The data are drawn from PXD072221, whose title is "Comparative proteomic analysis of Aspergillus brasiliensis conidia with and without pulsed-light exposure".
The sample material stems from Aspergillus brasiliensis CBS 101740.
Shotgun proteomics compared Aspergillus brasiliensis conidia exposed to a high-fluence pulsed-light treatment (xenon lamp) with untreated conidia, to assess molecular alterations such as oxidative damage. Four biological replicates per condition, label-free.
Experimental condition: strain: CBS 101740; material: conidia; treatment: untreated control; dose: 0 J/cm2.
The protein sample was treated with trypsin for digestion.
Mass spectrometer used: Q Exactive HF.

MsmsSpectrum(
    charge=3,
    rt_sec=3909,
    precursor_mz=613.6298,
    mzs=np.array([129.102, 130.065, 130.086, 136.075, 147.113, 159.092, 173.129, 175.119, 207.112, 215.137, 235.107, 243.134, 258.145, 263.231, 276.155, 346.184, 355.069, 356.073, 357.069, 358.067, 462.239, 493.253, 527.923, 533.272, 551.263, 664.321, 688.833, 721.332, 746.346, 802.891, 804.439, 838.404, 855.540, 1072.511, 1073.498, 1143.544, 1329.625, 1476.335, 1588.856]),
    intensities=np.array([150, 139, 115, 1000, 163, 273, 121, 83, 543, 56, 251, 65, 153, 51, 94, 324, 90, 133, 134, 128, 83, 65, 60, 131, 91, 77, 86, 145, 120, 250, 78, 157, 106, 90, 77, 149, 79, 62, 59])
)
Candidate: YALDVIREC(cam)ADAWEK 0.99
Molecular formula: C81H123N21O26S
Monoisotopic mass: 1837.8669 Da
Organism: Aspergillus brasiliensis
Stretches of unproven order: V5-D11
Assignments: 129.102 is y1-H2O, 130.086 is y1-NH3, 136.075 is imm. Y, 147.113 is y1, 159.092 is imm. W, 207.112 is a2, 235.107 is b2, 258.145 is y2-H2O, 276.155 is y2, 462.239 is y3, 533.272 is y4, 688.833 is y11++, 746.346 is y12++, 802.891 is y13++, 838.404 is y14++